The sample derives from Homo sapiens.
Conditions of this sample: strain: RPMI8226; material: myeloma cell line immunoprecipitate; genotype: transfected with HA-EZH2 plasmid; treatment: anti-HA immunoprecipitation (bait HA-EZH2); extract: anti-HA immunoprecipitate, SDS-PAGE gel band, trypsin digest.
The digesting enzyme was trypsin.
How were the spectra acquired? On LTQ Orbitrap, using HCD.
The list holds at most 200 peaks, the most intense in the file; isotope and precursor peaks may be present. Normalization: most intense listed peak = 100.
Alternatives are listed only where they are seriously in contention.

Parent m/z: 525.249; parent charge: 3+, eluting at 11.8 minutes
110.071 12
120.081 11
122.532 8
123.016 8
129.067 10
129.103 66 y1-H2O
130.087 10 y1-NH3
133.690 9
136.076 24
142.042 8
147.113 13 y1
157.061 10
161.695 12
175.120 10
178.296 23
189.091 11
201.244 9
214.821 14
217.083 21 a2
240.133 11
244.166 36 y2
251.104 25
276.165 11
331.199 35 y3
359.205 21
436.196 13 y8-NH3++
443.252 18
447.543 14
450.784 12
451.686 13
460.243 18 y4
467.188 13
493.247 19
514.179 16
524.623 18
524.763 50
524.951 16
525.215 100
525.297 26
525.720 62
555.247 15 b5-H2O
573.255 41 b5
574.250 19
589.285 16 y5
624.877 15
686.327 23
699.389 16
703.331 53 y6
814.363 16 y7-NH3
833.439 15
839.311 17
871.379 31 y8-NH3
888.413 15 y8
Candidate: DEKEALGQNEESPK, probability 99%
Intensity explained: 35% | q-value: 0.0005 | Species: Homo sapiens | Measured neutral mass: 1572.725 Da